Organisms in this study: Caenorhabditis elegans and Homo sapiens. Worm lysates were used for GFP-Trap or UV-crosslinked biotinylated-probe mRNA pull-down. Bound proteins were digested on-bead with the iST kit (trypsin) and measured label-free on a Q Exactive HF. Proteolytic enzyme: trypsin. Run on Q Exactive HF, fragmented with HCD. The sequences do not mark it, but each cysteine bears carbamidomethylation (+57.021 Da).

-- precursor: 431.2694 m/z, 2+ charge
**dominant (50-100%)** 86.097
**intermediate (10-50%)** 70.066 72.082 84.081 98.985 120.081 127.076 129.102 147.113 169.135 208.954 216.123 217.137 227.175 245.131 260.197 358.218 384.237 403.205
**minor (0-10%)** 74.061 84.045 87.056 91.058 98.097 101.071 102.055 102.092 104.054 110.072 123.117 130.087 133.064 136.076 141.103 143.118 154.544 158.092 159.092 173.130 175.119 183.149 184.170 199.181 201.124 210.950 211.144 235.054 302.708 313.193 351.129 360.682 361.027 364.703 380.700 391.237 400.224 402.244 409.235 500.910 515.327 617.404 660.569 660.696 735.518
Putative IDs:
* LMLLMLK | 98%
PTMs: none
Chemical formula: C40H76N8O8S2
Backbone bonds with an ion: 5 of 6
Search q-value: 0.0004
From protein: Calponin-homology (CH) domain-containing protein (aspm-1, O17666)
Position in protein: 1116-1122
Species: Caenorhabditis elegans
Observed mass: 860.524 Da
Labelled peaks: {"147.11": "y1", "260.20": "y2", "391.24": "y3", "617.40": "y5", "245.13": "b2", "358.22": "b3", "129.10": "y1-H2O", "130.09": "y1-NH3", "217.14": "a2", "84.08": "Imm-K-NH3", "86.10": "Imm-L/I", "104.05": "Imm-M"}